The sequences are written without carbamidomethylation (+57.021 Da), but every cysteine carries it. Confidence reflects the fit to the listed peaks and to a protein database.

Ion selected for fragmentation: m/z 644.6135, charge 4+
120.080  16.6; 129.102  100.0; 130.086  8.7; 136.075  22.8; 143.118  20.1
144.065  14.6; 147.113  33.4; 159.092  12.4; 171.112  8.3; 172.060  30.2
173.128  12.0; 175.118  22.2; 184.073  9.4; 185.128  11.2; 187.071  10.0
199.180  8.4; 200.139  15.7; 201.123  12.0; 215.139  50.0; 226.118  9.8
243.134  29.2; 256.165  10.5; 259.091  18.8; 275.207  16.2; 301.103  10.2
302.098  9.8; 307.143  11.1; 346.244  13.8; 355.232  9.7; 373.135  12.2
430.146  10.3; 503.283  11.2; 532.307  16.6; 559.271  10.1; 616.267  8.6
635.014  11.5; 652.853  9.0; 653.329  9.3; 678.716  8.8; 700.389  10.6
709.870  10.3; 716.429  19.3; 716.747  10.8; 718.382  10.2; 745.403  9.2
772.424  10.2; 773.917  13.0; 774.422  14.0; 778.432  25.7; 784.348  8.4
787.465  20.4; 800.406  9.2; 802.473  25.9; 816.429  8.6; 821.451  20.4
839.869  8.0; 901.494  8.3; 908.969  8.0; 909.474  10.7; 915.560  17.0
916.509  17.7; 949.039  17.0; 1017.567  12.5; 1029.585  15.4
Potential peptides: {"LEGELHDLRGQVAKLEAALGEAKK": 0.99}
Formula: C112H191N33O36
Theoretical neutral mass: 2574.4129 Da
Share of listed intensity explained: 47%
Cleavages seen: 13 of 23
From protein: Prelamin-A/C (LMNA, P02545)
Observed mass: 2574.425 Da
Order not fixed by the main ion series: G3-L5, D7-A13, A18-L19, G20-E21
Fragment annotation: y1 = 147.113; y2 = 275.207; y3 = 346.244; y5 = 532.307; y7 = 716.429; y8 = 787.465; y9 = 916.509; y10 = 1029.585; y18++ = 949.039; y19++ = 1017.567; y19+++ = 678.716; y22+++ = 778.432; y23+++ = 821.451; b2 = 243.134; b13++ = 709.870; b14++ = 773.917; y1-H2O = 129.102; y1-NH3 = 130.086; a2 = 215.139; int. AAL = 256.165; b14++ iso1 = 774.422

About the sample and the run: The sample comes from Homo sapiens. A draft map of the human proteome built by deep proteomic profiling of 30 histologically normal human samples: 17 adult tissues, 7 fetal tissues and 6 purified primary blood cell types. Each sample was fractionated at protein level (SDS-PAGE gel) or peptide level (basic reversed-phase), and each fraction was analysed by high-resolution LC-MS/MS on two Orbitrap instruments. Which fragmentation method? HCD.